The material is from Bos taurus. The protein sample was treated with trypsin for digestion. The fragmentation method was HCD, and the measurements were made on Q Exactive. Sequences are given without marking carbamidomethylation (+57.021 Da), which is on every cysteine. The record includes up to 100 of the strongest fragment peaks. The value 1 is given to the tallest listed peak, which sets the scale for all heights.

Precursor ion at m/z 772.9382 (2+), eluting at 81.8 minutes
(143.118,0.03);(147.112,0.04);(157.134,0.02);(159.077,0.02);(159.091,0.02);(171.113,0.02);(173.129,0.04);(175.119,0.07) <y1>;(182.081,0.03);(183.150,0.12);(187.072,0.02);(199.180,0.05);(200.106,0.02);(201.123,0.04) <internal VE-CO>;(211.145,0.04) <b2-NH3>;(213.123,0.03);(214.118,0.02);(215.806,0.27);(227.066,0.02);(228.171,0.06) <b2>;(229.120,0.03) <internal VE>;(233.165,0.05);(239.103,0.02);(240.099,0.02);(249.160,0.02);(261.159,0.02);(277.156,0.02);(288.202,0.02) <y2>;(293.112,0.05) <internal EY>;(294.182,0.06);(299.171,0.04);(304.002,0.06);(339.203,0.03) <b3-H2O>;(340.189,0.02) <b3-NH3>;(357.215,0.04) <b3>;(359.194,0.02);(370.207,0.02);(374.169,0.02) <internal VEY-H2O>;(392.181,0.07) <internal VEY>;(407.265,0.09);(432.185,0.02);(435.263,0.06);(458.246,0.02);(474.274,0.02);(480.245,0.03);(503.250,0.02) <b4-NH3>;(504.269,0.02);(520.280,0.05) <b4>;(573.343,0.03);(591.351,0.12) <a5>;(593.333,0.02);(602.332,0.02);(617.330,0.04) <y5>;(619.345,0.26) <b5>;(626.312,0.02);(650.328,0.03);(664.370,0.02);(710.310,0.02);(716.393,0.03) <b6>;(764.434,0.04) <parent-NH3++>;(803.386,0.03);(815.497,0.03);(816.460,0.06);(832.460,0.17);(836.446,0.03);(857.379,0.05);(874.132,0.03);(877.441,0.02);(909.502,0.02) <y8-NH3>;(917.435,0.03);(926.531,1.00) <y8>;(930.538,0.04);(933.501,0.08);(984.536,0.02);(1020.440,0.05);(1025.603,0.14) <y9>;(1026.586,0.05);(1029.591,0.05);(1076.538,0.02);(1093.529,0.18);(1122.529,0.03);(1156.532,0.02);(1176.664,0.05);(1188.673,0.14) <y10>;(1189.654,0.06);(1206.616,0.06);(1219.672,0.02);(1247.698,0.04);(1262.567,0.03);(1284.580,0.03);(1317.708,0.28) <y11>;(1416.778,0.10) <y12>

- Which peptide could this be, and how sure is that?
  KVEYVPLVEEALR (0.99)
Likely interfering peptide: AVQAFVDGSAIQVLK [z=2] - 147.11 -> y1, 171.11 -> b2, 299.17 -> b3, 370.21 -> b4, 815.50 -> y8, 1029.59 -> y10, 1176.66 -> y11, 1247.70 -> y12